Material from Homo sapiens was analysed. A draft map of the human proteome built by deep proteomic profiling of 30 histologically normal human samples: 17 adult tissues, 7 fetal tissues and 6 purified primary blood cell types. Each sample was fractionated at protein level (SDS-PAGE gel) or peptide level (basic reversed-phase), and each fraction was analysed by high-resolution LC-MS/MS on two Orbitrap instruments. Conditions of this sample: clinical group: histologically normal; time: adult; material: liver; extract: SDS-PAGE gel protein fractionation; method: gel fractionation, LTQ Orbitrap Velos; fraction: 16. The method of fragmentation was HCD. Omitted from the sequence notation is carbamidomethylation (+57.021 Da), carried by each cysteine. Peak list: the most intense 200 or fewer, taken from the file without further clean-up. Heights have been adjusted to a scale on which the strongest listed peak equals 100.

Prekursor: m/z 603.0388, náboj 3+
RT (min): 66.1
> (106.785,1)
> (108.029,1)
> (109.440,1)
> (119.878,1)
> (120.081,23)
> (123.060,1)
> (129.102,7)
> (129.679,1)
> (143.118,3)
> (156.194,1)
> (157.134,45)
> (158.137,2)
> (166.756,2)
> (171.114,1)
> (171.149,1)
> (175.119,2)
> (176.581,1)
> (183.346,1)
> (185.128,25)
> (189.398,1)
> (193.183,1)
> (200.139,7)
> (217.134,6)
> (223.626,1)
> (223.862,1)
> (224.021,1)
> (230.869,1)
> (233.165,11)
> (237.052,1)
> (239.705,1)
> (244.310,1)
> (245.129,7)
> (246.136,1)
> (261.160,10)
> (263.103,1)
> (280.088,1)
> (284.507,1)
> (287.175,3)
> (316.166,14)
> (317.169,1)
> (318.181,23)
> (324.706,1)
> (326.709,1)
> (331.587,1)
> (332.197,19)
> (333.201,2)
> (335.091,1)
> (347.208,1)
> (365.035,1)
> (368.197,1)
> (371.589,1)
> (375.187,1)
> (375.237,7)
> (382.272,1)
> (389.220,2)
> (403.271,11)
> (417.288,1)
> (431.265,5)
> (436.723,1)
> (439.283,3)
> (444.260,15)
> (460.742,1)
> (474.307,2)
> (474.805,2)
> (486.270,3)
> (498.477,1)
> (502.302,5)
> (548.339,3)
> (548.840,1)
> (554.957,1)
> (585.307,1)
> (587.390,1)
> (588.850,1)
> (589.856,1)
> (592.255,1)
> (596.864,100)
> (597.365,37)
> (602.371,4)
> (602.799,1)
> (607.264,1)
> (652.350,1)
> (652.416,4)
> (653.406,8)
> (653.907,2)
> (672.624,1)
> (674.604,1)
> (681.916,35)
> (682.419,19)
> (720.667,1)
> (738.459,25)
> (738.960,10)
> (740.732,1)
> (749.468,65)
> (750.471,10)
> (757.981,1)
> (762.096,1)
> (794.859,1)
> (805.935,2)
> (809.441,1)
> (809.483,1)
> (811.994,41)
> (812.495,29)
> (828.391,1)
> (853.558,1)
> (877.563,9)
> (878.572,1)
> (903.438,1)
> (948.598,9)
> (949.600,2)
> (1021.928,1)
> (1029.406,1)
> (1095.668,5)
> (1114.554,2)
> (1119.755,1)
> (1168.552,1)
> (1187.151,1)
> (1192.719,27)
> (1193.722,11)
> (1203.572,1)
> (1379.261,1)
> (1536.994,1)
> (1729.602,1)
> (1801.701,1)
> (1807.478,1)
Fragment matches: y1 at 175.119, y6 at 652.416, y6^2+ at 326.709, y7 at 749.468, y7^2+ at 375.237, y8 at 877.563, y8^2+ at 439.283, y9 at 948.598, y9^2+ at 474.805, y10 at 1095.668, y10^2+ at 548.339, y11 at 1192.719, y11^2+ at 596.864, y12^2+ at 653.406, y13^2+ at 681.916, y14^2+ at 738.459, y15^2+ at 811.994, b2 at 185.128, b3 at 332.197, b5 at 502.302, a2 at 157.134, a5 at 474.307, internal LG-CO at 143.118, internal LG at 171.114, internal AK at 200.139, internal PF-CO at 217.134, internal IF-CO at 233.165, internal PF at 245.129, internal IF at 261.160, internal PFA at 316.166, internal FLG at 318.181, internal FAK at 347.208, internal IFLG at 431.265, internal PFAK at 444.260, imm(F) at 120.081, a2 iso1 at 158.137, internal PFA iso1 at 317.169, b3 iso1 at 333.201, y10^2+ iso1 at 548.840, y11^2+ iso1 at 597.365, y12^2+ iso1 at 653.907, y13^2+ iso1 at 682.419, y14^2+ iso1 at 738.960, y7 iso1 at 750.471, y15^2+ iso1 at 812.495, y8 iso1 at 878.572, y9 iso1 at 949.600, y11 iso1 at 1193.722
Call: AIFLGIPFAKPPLGPLR
Certainty: confident, 99%
PTMs: none | Chemical formula: C90H143N21O18 | Calculated mass: 1806.0920 Da | Matched intensity: 88% | Bonds covered: 11 of 16 | Protein match: Liver carboxylesterase 1 (CES1, P23141) | Location: 48-64 | Measured neutral mass: 1806.095 Da